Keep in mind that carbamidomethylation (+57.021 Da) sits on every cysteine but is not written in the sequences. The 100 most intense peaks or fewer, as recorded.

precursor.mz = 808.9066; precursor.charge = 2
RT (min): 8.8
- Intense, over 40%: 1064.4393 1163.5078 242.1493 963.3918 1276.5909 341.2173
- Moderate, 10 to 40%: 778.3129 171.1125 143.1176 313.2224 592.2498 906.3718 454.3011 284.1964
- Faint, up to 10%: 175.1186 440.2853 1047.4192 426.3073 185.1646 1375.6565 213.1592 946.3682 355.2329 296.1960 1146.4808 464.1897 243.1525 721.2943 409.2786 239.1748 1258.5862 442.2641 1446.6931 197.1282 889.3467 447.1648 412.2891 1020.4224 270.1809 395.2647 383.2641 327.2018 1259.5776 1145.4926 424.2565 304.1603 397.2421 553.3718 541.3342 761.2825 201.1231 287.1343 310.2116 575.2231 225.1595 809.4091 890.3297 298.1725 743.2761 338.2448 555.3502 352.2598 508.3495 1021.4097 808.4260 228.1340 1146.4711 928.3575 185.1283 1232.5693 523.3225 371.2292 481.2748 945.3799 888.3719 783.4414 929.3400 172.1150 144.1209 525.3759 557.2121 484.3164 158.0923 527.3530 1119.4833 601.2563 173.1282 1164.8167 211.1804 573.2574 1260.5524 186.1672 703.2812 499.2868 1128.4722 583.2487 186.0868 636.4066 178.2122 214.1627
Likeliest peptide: GIAVIVTGQGEQCER, 0.99
Mods: only the fixed ones
Monoisotopic mass: 1615.7988 Da
Precursor mass error: -0.1 ppm
Bonds covered: 13 of 14
Neutral mass: 1615.799 Da
Order taken from the database: G1-I2
Peak assignments: 143.1176 = a2; 144.1209 = a2 isotope; 158.0923 = y1-NH3; 171.1125 = b2; 172.1150 = b2 isotope; 173.1282 = int VT-CO; 175.1186 = y1; 185.1283 = int IA; 185.1646 = int VI-CO; 186.0868 = int GQ; 186.1672 = int VI-CO isotope; 201.1231 = int VT; 213.1592 = int VI; 214.1627 = int VI isotope; 242.1493 = b3; 243.1525 = b3 isotope; 284.1964 = int IAV; 287.1343 = y2-NH3; 304.1603 = y2; 313.2224 = a4; 341.2173 = b4; 371.2292 = int IVTG; 383.2641 = int AVIV; 426.3073 = a5; 447.1648 = y3-NH3; 454.3011 = b5; 464.1897 = y3; 525.3759 = a6; 553.3718 = b6; 573.2574 = y10-H2O++; 575.2231 = y4-NH3; 592.2498 = y4; 636.4066 = b7-H2O; 703.2812 = y5-H2O; 721.2943 = y5; 761.2825 = y6-NH3; 778.3129 = y6; 889.3467 = y7-NH3; 906.3718 = y7; 945.3799 = y8-H2O; 946.3682 = y8-NH3; 963.3918 = y8; 1047.4192 = y9-NH3; 1064.4393 = y9; 1145.4926 = y10-H2O; 1146.4808 = y10-NH3; 1163.5078 = y10; 1258.5862 = y11-H2O; 1276.5909 = y11; 1375.6565 = y12; 1446.6931 = y13

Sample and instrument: Proteolytic enzyme: trypsin. Source instrument: Orbitrap Fusion Lumos.